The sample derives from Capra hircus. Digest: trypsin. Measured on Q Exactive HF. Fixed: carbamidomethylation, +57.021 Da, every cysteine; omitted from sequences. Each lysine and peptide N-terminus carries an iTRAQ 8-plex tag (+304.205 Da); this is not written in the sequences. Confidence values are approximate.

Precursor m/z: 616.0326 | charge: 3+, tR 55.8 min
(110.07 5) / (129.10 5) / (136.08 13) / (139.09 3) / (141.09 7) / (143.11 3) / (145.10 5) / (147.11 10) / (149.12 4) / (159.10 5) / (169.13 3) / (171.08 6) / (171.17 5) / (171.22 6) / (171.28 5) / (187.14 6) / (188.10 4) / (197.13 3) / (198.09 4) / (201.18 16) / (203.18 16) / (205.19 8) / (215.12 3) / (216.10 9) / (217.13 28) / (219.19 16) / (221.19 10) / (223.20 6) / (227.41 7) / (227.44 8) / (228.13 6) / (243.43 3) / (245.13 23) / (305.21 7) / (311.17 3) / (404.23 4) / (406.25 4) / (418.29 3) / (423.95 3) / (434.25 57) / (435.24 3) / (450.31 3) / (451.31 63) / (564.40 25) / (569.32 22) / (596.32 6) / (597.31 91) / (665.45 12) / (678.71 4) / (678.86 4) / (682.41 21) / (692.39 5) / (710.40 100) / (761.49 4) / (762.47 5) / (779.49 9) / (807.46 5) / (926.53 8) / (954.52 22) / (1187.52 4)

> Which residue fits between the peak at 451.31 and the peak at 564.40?
Measured gap 113.09 versus residue mass 113.08: a match to leucine or isoleucine (L/I).

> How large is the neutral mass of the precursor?
That works out to 1845.076 Da: (m/z − 1.00728) × 3.

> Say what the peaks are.
451.31 is y1, 564.40 is y2, 665.45 is y3, 779.49 is y4, 434.25 is b1, 597.31 is b2, 710.40 is b3, 807.46 is b4, 954.52 is b5, 761.49 is y4-H2O, 762.47 is y4-NH3, 692.39 is b3-H2O, 406.25 is a1, 569.32 is a2, 682.41 is a3, 198.09 is internal NT-H2O, 216.10 is internal NT, 217.13 is internal PF-CO, 228.13 is internal LN, 245.13 is internal PF, 136.08 is immonium Y, 305.21 is whole tag

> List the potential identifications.
EYLPFLNTLK (99%)

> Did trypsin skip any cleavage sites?
Zero missed sites.

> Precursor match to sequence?
theoretical_mz=616.0360; error=-5.5 ppm.